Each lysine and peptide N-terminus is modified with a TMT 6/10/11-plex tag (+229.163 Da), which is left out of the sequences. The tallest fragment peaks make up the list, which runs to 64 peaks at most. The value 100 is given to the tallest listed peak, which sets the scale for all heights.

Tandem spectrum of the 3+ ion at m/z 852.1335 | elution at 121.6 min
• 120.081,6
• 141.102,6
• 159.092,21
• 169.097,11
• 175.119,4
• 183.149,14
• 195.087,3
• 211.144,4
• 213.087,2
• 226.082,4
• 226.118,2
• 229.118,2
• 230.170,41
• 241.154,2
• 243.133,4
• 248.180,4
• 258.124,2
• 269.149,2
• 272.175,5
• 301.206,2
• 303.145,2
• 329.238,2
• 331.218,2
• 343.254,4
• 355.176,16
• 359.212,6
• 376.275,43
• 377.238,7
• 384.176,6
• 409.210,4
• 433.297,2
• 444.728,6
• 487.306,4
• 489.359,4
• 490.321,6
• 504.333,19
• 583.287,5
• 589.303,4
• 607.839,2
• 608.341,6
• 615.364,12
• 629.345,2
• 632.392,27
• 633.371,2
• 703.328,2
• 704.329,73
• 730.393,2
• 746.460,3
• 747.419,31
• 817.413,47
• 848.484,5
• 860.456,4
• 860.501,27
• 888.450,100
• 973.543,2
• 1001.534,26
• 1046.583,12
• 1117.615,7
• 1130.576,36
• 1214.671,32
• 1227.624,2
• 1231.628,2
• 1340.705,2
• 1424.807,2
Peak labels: 376.28: y1 | 504.33: y2 | 632.39: y3 | 747.42: y4 | 860.50: y5 | 1046.58: y6 | 1117.62: y7 | 1214.67: y8 | 607.84: y8++ | 1424.81: y10 | 359.21: b1 | 589.30: b3 | 704.33: b4 | 817.41: b5 | 888.45: b6 | 1001.53: b7 | 1130.58: b8 | 1227.62: b9 | 1340.71: b10 | 487.31: y2-NH3 | 615.36: y3-NH3 | 730.39: y4-NH3 | 331.22: a1 | 860.46: a6 | 973.54: a7 | 141.10: internal PA-CO | 169.10: internal PA | 183.15: internal PI-CO | 211.14: internal PI | 229.12: internal DI | 243.13: internal IE | 258.12: internal AW | 355.18: internal PAW | 583.29: internal PAWLD | 159.09: immonium W | 230.17: intact tag
Potential peptides:
- ETEDIAIEPIPAWLDQQK, probability 0.99
Modifications: only the fixed ones
Theoretical neutral mass: 2553.3732 Da
Mass error: +2.1 ppm
Bond coverage: 16 of 17
Order taken from the database: T2-E3

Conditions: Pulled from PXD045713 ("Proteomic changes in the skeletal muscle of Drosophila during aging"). The origin of the sample is Drosophila melanogaster. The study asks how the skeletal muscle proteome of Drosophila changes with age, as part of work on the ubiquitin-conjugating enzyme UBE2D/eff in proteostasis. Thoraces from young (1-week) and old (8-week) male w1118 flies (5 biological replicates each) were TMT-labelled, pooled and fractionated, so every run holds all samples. The proteins underwent trypsin digestion. Note that the data were acquired on Orbitrap Fusion with HCD fragmentation.